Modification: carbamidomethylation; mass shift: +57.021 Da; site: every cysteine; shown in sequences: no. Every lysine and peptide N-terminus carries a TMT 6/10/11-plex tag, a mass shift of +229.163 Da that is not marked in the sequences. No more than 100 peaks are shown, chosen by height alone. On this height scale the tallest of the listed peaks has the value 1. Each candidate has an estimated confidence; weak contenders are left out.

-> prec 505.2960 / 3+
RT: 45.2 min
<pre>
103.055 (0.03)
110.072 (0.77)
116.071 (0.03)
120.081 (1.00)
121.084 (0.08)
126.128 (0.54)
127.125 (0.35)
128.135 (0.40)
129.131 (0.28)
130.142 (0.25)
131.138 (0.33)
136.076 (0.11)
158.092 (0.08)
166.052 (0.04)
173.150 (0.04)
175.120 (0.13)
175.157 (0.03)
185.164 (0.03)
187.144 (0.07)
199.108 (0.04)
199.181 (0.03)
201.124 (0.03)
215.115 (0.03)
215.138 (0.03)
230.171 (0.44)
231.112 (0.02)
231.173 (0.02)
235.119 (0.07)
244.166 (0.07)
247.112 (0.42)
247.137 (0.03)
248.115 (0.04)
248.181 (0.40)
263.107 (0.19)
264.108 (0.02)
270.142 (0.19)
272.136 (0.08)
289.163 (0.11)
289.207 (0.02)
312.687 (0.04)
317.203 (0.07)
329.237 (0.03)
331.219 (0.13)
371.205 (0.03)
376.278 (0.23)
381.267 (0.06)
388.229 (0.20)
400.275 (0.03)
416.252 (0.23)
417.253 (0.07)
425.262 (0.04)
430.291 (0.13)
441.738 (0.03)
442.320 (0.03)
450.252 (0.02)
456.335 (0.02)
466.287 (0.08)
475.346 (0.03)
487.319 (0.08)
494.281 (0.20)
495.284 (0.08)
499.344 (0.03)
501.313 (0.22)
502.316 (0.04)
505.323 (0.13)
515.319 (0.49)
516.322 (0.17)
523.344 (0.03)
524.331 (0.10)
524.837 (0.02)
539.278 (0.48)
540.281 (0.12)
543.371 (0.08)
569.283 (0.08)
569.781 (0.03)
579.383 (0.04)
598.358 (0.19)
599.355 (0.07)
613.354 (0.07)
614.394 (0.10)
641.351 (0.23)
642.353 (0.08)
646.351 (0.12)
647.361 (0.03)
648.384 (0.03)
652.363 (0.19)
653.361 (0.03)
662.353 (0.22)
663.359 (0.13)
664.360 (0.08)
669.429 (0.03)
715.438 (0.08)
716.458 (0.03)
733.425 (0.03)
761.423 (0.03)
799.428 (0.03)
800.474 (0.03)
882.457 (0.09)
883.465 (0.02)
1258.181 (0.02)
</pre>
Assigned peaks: 175.120 = y1 +R, 289.163 = y3 +GG, 388.229 = y4 +V, 501.313 = y5 +L, 614.394 = y6 +I, 715.438 = y7 +T, 539.278 = b3 +HGD, 270.142 = b3++, 652.363 = b4 +I, 799.428 = b5 +F, 613.354 = b9++, 158.092 = y1-NH3, 215.115 = y2-NH3, 272.136 = y3-NH3, 371.205 = y4-NH3, 882.457 = b6-H2O, 441.738 = b6-H2O++, 187.144 = TI-CO internal, 215.138 = TI internal, 110.072 = imm H, 120.081 = imm F, 230.171 = cleaved tag, 126.128 = reporter ion, 127.125 = reporter ion, 128.135 = reporter ion, 129.131 = reporter ion, 130.142 = reporter ion, 131.138 = reporter ion, 121.084 = imm F 13C, 231.173 = cleaved tag 13C, 502.316 = y5 13C, 540.281 = b3 13C, 653.361 = b4 13C, 883.465 = b6-H2O 13C
Best match: HGDIFTILVGGR, 99%
Calculated monoisotopic mass: 1512.8616 Da
Precursor error: +3.0 ppm
Intensity explained: 54%
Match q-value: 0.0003
Source protein: Prostacyclin synthase (PTGIS, Q16647)
Protein's organism: Homo sapiens
Precursor neutral mass: 1512.866 Da

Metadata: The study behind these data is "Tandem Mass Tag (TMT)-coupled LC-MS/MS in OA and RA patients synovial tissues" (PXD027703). This sample is of Homo sapiens origin. The sample: run type: fraction series; material: synovial tissue; mixed groups: rheumatoid arthritis pools and osteoarthritis pools; extract: high pH reversed-phase peptide fraction. Peptides were generated by digestion with trypsin. The mass spectrometer used was Q Exactive, with HCD as the fragmentation method.